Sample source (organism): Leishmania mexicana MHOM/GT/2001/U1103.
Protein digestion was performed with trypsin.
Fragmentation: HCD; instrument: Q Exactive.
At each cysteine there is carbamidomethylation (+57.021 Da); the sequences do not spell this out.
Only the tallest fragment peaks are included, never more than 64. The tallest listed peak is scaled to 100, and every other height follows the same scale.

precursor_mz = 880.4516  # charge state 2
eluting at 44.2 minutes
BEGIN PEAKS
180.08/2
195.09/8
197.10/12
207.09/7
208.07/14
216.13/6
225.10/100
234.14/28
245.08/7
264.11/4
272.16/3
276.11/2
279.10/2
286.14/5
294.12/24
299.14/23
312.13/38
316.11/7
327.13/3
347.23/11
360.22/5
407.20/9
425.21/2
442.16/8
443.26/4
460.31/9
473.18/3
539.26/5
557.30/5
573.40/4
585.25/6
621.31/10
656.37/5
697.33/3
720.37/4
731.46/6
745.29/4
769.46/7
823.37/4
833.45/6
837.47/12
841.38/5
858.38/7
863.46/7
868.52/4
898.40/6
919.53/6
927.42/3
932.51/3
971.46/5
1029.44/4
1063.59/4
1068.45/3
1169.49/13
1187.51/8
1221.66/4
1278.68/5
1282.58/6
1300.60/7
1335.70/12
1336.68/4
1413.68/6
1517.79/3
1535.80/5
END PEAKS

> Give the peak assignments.
- 234.14: y_2
- 347.23: y_3
- 460.31: y_4
- 573.40: y_5
- 731.46: y_7
- 919.53: y_9
- 1063.59: y_11
- 1221.66: y_13
- 1278.68: y_14
- 1335.70: y_15
- 1535.80: y_17
- 225.10: b_2
- 312.13: b_3
- 425.21: b_4
- 539.26: b_6
- 697.33: b_8
- 841.38: b_10
- 898.40: b_11
- 1029.44: b_12
- 1187.51: b_14
- 1300.60: b_15
- 1413.68: b_16
- 216.13: y_2-H2O
- 1517.79: y_17-H2O
- 207.09: b_2-H2O
- 294.12: b_3-H2O
- 407.20: b_4-H2O
- 823.37: b_10-H2O
- 1068.45: b_13-H2O
- 1169.49: b_14-H2O
- 585.25: b_14-H2O²⁺
- 1282.58: b_15-H2O
- 197.10: a_2
- 272.16: internal-GTL

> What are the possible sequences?
1) SHSLGGGTGSGMGTLLISK (very high, 99%)

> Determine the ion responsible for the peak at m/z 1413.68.
The peak at m/z 1413.68 is b_16: the first 16 residues (SHSLGGGTGSGMGTLL), charge 1+.

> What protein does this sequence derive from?
Tubulin beta chain (LMXM_32_0794, E9B3R4), residues 186 to 204 (shared; other genes: 3).